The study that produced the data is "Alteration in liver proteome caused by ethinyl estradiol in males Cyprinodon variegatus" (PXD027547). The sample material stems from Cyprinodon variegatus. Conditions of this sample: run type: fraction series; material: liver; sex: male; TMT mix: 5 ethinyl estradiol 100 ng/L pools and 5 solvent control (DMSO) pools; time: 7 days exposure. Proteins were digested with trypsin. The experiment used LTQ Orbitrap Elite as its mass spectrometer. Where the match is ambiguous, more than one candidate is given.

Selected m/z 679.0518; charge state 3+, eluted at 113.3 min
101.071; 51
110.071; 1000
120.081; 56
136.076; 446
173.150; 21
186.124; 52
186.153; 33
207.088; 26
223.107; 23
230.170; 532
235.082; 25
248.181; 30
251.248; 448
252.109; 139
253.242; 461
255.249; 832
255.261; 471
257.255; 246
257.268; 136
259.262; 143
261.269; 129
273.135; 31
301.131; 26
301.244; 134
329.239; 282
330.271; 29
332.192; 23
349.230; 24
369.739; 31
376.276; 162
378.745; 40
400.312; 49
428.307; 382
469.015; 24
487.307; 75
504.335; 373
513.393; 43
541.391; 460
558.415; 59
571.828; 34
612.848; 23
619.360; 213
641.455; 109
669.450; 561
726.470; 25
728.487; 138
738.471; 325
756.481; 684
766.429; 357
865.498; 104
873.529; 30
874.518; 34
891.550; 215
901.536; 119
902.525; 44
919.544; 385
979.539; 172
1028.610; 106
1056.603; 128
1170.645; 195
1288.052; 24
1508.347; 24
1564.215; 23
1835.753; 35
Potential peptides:
- (tmt)-VVLQSYHNVFDQK(tmt) - 0.99
Chemical formula: C88[13C]8H149N21[15N]2O25
Calculated monoisotopic mass: 2034.1304 Da
Error: +1.6 ppm
Intensity explained: 69%
Cleavages seen: 12 of 12
Taxon: Cyprinodon variegatus
Residues whose order the peaks leave open: none
Peak identities:
101.071; 51 immonium Q
110.071; 1000 immonium H
120.081; 56 immonium F
136.076; 446 immonium Y
173.150; 21 ?
186.124; 52 ?
186.153; 33 ?
207.088; 26 ?
223.107; 23 ?
230.170; 532 cleaved tag
235.082; 25 ?
248.181; 30 ?
251.248; 448 ?
252.109; 139 int. HN
253.242; 461 ?
255.249; 832 ?
255.261; 471 ?
257.255; 246 ?
257.268; 136 ?
259.262; 143 ?
261.269; 129 ?
273.135; 31 int. YH-CO
301.131; 26 int. YH
301.244; 134 a1+
329.239; 282 b1+
330.271; 29 ?
332.192; 23 ?
349.230; 24 ?
369.739; 31 ?
376.276; 162 y1+
378.745; 40 ?
400.312; 49 a2+
428.307; 382 b2+
469.015; 24 ?
487.307; 75 y2-NH3+
504.335; 373 y2+
513.393; 43 a3+
541.391; 460 b3+
558.415; 59 ?
571.828; 34 ?
612.848; 23 ?
619.360; 213 y3+
641.455; 109 a4+
669.450; 561 b4+
726.470; 25 ?
728.487; 138 a5+
738.471; 325 b5-H2O+
756.481; 684 b5+
766.429; 357 y4+
865.498; 104 y5+
873.529; 30 ?
874.518; 34 ?
891.550; 215 a6+
901.536; 119 b6-H2O+
902.525; 44 b6-NH3+
919.544; 385 b6+
979.539; 172 y6+
1028.610; 106 a7+
1056.603; 128 b7+
1170.645; 195 b8+
1288.052; 24 ?
1508.347; 24 ?
1564.215; 23 ?
1835.753; 35 ?